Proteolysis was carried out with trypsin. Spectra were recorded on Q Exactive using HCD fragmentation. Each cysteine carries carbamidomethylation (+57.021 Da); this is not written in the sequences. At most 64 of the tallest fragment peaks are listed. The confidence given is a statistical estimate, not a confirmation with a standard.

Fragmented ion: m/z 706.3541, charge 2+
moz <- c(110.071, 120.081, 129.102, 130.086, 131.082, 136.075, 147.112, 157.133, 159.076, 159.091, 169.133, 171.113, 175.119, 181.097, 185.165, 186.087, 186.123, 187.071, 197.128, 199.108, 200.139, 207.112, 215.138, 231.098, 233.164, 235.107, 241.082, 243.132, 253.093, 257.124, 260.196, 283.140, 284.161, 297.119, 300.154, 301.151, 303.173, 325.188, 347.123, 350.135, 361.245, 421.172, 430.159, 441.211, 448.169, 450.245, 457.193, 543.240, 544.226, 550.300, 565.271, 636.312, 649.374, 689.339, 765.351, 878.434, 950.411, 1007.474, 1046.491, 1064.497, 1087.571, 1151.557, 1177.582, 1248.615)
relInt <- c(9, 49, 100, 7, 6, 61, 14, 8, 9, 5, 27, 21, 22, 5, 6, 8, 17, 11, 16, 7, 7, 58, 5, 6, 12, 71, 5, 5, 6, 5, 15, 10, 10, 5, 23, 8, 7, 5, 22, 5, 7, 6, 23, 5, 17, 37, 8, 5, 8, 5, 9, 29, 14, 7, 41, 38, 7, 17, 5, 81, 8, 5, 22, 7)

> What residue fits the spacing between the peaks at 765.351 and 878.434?
Delta = 113.083; match: leucine or isoleucine (L/I) (residue mass 113.084).

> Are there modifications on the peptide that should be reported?
Nope.

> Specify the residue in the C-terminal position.
Arginine, i.e. R.

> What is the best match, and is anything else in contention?
YAIGEIEADFQR [strong, 90%]

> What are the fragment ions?
175.119 is y1, 303.173 is y2, 450.245 is y3, 565.271 is y4, 636.312 is y5, 765.351 is y6, 878.434 is y7, 1007.474 is y8, 1064.497 is y9, 1177.582 is y10, 1248.615 is y11, 235.107 is b2, 1046.491 is y9-H2O, 207.112 is a2, 159.076 is internal-GE-CO, 171.113 is internal-IG, 187.071 is internal-GE, 215.138 is internal-EI-CO, 243.132 is internal-EI, 300.154 is internal-IGE, 120.081 is immonium F, 136.075 is immonium Y

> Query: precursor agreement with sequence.
With a calculated m/z of 706.3462, the error comes to +11.1 ppm.

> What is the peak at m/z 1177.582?
mz=1177.582; ion=y10; description=the last 10 residues (IGEIEADFQR), charge 1+

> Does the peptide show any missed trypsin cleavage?
Zero.

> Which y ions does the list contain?
y1, y2, y3, y4, y5, y6, y7, y8, y9, y10 and y11.